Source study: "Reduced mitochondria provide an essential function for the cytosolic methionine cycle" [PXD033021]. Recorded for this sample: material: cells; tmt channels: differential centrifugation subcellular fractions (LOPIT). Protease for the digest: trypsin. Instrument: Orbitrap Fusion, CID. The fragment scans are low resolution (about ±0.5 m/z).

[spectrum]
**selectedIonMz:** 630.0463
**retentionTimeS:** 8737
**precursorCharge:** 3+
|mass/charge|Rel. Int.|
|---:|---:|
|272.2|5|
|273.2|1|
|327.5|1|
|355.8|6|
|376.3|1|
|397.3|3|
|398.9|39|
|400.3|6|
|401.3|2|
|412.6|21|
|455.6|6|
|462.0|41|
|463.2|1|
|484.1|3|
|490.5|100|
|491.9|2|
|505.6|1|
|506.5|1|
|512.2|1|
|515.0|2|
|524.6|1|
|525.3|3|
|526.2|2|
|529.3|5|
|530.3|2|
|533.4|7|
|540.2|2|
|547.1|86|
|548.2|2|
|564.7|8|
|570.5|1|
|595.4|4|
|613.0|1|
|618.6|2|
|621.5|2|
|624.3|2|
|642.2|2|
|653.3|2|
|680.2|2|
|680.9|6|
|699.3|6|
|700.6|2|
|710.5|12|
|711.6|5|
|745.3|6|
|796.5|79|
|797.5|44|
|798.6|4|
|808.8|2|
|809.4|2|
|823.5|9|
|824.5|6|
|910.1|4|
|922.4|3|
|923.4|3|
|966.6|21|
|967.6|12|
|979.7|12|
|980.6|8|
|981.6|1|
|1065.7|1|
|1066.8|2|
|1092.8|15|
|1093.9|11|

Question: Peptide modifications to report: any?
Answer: Yes. The peptide carries the following: a TMT 6/10/11-plex tag on the N-terminus.

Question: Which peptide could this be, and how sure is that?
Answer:
1) [+229.1629]-GPGVLGLVGLPGLEQPR [0.99]

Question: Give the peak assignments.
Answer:
mz,ion
272.2,y2
400.3,y3
529.3,y4
699.3,y6
796.5,y7
398.9,y7++
966.6,y9
484.1,y9++
1065.7,y10
533.4,y10++
618.6,y12++
653.3,b5
710.5,b6
823.5,b7
412.6,b7++
462.0,b8++
979.7,b9
490.5,b9++
1092.8,b10
547.1,b10++
595.4,b11++
401.3,y3 isotope
530.3,y4 isotope
711.6,b6 isotope
797.5,y7 isotope
967.6,y9 isotope
980.6,b9 isotope
1093.9,b10 isotope